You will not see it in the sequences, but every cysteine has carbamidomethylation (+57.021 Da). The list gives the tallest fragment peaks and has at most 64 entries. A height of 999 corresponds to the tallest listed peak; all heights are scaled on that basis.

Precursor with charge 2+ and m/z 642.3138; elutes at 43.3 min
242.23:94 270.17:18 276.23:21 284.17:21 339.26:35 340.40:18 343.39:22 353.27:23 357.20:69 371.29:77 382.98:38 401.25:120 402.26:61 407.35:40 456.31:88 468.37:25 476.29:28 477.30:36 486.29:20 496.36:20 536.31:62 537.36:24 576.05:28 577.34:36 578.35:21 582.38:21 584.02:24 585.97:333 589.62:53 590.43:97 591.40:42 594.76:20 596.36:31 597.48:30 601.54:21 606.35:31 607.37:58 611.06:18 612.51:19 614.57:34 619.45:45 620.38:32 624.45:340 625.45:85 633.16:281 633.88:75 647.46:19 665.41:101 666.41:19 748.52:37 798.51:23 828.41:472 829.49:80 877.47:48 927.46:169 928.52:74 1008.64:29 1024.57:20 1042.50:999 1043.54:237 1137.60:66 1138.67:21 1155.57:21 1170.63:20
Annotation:
242.23 → b2
276.23 → y2
339.26 → b3-H2O
357.20 → b3
407.35 → y3
456.31 → b4
536.31 → y4
537.36 → y4 isotope
585.97 → y9 2+
619.45 → b5
633.16 → p-H2O 2+
665.41 → y5
666.41 → y5 isotope
748.52 → b6
828.41 → y6
829.49 → y6 isotope
877.47 → b7
927.46 → y7
928.52 → y7 isotope
1008.64 → b8
1024.57 → y8-H2O
1042.50 → y8
1043.54 → y8 isotope
1137.60 → b9
1138.67 → b9 isotope
1170.63 → y9
Top hit: LKDVYEEMEK
Conf.: 0.99
Error: +1.2 ppm
Matched intensity: 67%
Backbone bonds with an ion: 9 of 9
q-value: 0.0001
Protein: Putative disulfide oxidoreductase YuzD (yuzD, O32118)
Residues: 92-101
Protein's organism: Bacillus subtilis
Residues the ladder does not order: none

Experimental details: Organism(s): Bacillus subtilis subsp. subtilis str. 168. Enzyme used for proteolysis: trypsin. Fragmentation was carried out by CID. Low-resolution MS/MS; allow 0.5 m/z on fragment masses.